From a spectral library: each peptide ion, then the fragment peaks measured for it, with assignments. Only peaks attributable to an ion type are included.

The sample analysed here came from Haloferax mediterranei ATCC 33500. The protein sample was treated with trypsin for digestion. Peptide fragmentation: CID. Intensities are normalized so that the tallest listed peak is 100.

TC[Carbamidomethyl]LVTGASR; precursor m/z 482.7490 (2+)
86.094	30	imm(L/I)
175.116	19	y1
213.160	22	int. LV
234.092	20	a2
262.083	96	b2
375.171	76	b3
390.212	17	y4
473.749	19	precursor-H2O²⁺
474.234	43	b4
491.267	55	y5
575.278	12	b5
590.326	91	y6
703.412	100	y7
Confidence in the match: confident

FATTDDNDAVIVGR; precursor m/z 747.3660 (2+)
120.078	15	imm(F)
175.116	12	y1
191.118	20	a2
203.102	28	int. TT
219.112	45	b2
232.139	100	y2
318.125	10	int. TTD
320.157	25	b3
331.208	91	y3
444.294	36	y4
536.229	18	b5
543.358	10	y5
638.315	48	y12²⁺
673.835	14	y13²⁺
729.417	13	y7
738.360	27	precursor-H2O²⁺
738.854	48	precursor-NH3²⁺
880.329	11	b8
958.498	18	y9
1033.420	11	b10-NH3
1073.518	27	y10
1174.569	22	y11
1275.609	16	y12
Confidence in the match: confident

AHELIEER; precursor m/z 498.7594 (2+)
110.071	26	imm(H)
175.119	17	y1
181.105	29	a2
209.101	100	b2
304.159	12	y2
338.145	12	b3
463.241	27	y7²⁺
489.743	17	precursor-H2O²⁺
490.238	14	precursor-NH3²⁺
546.281	25	y4
659.366	20	y5
788.422	43	y6
Confidence in the match: confident